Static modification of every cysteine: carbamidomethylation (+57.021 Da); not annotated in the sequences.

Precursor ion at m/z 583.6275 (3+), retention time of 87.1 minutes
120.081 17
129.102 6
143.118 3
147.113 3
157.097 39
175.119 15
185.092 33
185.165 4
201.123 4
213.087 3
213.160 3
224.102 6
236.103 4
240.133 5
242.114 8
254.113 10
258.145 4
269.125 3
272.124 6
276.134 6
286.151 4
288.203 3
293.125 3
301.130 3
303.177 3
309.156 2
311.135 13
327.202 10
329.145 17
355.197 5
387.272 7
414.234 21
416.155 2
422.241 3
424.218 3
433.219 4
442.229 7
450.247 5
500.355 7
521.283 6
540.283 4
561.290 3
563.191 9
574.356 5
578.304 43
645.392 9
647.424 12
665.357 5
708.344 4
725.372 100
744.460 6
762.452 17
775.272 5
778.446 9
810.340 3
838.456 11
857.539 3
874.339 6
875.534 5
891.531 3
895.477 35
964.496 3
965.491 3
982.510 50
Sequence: YHDM[Oxidation]PDVIDFLVLR (99%)
Modifications: oxidation on M4
Mass error: +0.2 ppm
Order not shown by the fragments: Y1-H2, P5-D6
Annotation:
  120.081 imm F
  762.452 y(6)
  175.119 y(1)
  647.424 y(5)
  563.191 b(4)
  387.272 y(3)
  500.355 y(4)
  874.339 b(7)
  875.534 y(7)
  775.272 b(6)
  810.340 b(7)-64
  288.203 y(2)
  301.130 b(2)
  416.155 b(3)

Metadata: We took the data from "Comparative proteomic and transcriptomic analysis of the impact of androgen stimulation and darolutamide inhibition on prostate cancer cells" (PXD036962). The sample material stems from Homo sapiens. Sample details: strain: VCaP; material: prostate cancer cell line. Proteins were cut into peptides with trypsin. Data were collected with HCD fragmentation on Q Exactive Plus.